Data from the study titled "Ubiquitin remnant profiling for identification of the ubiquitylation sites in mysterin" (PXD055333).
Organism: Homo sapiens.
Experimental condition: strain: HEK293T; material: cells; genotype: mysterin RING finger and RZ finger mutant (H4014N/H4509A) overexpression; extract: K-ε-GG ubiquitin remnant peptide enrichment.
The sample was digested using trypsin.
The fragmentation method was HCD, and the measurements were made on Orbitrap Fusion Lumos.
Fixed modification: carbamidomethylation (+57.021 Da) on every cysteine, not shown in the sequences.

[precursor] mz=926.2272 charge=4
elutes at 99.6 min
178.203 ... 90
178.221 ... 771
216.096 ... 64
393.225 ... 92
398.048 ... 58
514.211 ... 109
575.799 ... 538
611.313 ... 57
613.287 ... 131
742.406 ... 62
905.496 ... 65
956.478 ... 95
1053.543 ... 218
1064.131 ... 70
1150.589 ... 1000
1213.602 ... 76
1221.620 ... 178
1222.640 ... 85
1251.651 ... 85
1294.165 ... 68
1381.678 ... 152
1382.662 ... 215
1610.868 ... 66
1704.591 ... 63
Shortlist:
1) QSLGELIGTLNAAK[GG]VPADTEVVCAPPTAYIDFAR | 60%
Observed mass: 3700.880 Da
What each peak is: 216.096: b2, 393.225: y3, 514.211: internal PADTE, 575.799: y10++, 611.313: y11++, 613.287: internal PADTEV, 956.478: y8, 1053.543: y9, 1150.589: y10, 1221.620: y11, 1251.651: b13-NH3, 1381.678: y12